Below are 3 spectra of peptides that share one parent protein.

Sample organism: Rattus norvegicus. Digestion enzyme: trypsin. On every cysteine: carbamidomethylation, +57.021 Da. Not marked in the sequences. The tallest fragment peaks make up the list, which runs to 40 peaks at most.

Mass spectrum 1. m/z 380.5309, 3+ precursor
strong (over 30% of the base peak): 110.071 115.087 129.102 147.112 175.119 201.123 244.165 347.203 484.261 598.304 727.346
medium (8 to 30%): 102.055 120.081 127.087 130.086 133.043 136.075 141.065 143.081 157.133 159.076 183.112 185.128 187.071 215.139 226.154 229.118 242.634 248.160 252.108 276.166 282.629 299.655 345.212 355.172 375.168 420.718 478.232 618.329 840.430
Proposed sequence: IADLENHATR (confident, 99%)
Matched peaks:
175.119  y(1) +R
276.166  y(2) +T
347.203  y(3) +A
484.261  y(4) +H
242.634  y(4)++
598.304  y(5) +N
299.655  y(5)++
727.346  y(6) +E
840.430  y(7) +L
420.718  y(7)++
478.232  y(8)++ +D
185.128  b(2) +IA
355.172  y(6)-H2O++
157.133  a(2)
159.076  internal AD-CO
187.071  internal AD
201.123  internal DL-CO
229.118  internal DL
252.108  internal NH
102.055  E immonium
110.071  H immonium

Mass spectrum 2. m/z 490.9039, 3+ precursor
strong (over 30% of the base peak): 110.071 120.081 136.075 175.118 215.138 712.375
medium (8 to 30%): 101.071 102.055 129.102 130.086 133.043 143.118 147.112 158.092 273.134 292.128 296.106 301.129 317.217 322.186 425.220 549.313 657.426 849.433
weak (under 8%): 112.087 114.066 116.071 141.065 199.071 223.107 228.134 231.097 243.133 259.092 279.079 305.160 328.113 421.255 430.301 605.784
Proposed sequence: LEESYHYQVFR (confident, 99%)
Matched peaks:
175.118  y(1) +R
322.186  y(2) +F
421.255  y(3) +V
549.313  y(4) +Q
712.375  y(5) +Y
849.433  y(6) +H
425.220  y(6)++
243.133  b(2) +LE
158.092  y(1)-NH3
305.160  y(2)-NH3
605.784  y(9)-H2O++
215.138  a(2)
228.134  internal QV
231.097  internal EE-CO
259.092  internal EE
273.134  internal YH-CO
292.128  internal YQ
301.129  internal YH
101.071  Q immonium
102.055  E immonium
110.071  H immonium
112.087  R-NH3 immonium
120.081  F immonium
136.075  Y immonium

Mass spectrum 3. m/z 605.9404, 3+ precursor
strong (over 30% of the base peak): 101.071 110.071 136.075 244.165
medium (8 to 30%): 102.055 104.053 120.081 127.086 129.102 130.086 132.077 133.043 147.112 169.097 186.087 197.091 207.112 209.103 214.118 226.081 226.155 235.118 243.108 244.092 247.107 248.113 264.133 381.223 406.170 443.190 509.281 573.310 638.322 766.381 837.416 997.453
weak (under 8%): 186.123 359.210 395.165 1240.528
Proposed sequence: VNQYANECAQEQHPK (confident, 99%)
Matched peaks:
147.112  y(1) +K
244.165  y(2) +P
381.223  y(3) +H
509.281  y(4) +Q
638.322  y(5) +E
766.381  y(6) +Q
837.416  y(7) +A
997.453  y(8) +C
1240.528  y(10) +NE
214.118  b(2) +VN
129.102  y(1)-H2O
130.086  y(1)-NH3
226.155  y(2)-H2O
197.091  b(2)-NH3
186.123  a(2)
186.087  internal AN
226.081  internal NE-H2O
235.118  internal HP
243.108  internal NQ
244.092  internal NE
395.165  internal EQH
406.170  internal NQY
101.071  Q immonium
102.055  E immonium
110.071  H immonium
133.043  C(cam) immonium
136.075  Y immonium

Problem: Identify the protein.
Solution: Spectrin alpha chain, erythrocytic 1 (Spta1, D4A678).